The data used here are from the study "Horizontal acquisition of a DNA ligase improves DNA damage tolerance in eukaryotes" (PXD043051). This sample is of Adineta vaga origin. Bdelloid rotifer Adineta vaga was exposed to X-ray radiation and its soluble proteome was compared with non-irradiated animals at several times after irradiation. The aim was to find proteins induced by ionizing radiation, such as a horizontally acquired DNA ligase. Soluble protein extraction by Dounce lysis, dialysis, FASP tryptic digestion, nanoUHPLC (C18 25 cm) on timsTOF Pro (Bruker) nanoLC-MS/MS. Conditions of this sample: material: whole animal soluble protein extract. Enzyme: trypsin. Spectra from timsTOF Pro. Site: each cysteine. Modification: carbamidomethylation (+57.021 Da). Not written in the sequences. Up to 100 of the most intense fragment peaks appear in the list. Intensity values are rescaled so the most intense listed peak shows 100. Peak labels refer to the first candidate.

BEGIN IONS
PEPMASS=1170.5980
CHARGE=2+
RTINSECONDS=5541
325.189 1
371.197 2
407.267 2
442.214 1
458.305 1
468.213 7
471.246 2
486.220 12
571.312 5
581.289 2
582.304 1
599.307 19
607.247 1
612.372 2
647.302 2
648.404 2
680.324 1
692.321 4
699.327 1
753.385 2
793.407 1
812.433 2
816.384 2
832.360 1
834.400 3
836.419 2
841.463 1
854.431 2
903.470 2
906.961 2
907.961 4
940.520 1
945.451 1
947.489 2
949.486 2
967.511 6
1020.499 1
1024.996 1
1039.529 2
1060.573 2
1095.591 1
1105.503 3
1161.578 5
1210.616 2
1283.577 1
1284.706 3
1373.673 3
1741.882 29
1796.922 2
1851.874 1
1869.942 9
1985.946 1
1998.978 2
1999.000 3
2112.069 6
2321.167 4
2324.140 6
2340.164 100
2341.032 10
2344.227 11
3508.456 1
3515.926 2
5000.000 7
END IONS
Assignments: 407.267: y3 +LFK | 648.404: y5 +QL | 1095.591: y9 | 1210.616: y10 +D | 1373.673: y11 +Y | 1741.882: y15 | 906.961: y16^2 +A | 1869.942: y17 +G | 1998.978: y18 +E | 2112.069: y19 +I | 471.246: b4 | 599.307: b6 +GA | 753.385: b8 +PG | 854.431: b9 +T | 967.511: b10 +L | 581.289: b6-H2O | 836.419: b9-H2O | 949.486: b10-H2O | 571.312: a6 | 1161.578: p-H2O^2 | 647.302: internal-PGTLYD
Matches:
  IDIEGAPGTLYDGENFQLLFK	0.99
Mods: none; Formula: C108H162N24O34; Error: +5.5 ppm; Explained intensity: 33%; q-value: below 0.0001; Protein: N-terminal E2 ubiquitin-conjugating enzyme (BJG266_LOCUS42118, A0A815PY18); Location: 39-59; Residues whose order the peaks leave open: I1-D2, P7-G8, G13-F16, Q17-L18, L19-K21